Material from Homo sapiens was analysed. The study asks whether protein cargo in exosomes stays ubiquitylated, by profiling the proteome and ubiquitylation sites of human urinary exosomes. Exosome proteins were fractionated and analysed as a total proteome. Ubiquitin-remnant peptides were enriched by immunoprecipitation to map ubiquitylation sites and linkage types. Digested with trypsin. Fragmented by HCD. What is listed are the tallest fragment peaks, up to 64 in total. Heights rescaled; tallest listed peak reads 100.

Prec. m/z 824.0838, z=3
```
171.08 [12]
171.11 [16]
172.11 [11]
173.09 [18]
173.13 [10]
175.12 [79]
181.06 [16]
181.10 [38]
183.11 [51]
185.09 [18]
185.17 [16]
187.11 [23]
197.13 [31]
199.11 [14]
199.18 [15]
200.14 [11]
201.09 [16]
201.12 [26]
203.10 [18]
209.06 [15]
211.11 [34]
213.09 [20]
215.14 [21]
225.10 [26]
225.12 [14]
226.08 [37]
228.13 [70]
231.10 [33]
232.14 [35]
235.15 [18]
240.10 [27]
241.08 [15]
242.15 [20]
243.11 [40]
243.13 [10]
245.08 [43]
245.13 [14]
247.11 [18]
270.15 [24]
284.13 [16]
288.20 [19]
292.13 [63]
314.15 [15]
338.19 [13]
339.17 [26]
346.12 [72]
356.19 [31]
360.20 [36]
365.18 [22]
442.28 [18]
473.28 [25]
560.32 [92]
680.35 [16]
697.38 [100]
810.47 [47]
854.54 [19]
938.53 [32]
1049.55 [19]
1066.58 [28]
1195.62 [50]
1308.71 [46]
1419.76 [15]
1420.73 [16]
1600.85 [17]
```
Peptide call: LNQATEDVYQLEQQLHSLQGR
Conf.: 0.99
Mods: none | Elemental formula: C105H168N32O37 | Calculated monoisotopic mass: 2469.2248 Da | Bonds covered: 13 of 20 | Source protein: Polycystin-1 (PKD1, P98161) | Position in protein: 4229-4249 | Species: Homo sapiens
Matched peaks: 173.09 [AT internal], 173.13 [SL-CO internal], 175.12 [y(1)], 183.11 [SL-H2O internal], 200.14 [a(2)], 201.12 [SL internal], 203.10 [TE-CO internal], 211.11 [b(2)-NH3], 213.09 [TE-H2O internal], 215.14 [LE-CO internal], 225.10 [HS internal], 225.12 [LE-H2O internal], 228.13 [b(2)], 231.10 [TE internal], 232.14 [y(2)], 242.15 [QL internal], 243.11 [NQ internal], 243.13 [LE internal], 245.08 [ED internal], 292.13 [YQ internal], 314.15 [NQA internal], 338.19 [b(3)-H2O], 339.17 [b(3)-NH3], 346.12 [TED internal], 356.19 [b(3)], 360.20 [y(3)], 473.28 [y(4)], 560.32 [y(5)], 680.35 [y(6)-NH3], 697.38 [y(6)], 810.47 [y(7)], 938.53 [y(8)], 1049.55 [y(9)-NH3], 1066.58 [y(9)], 1195.62 [y(10)], 1308.71 [y(11)]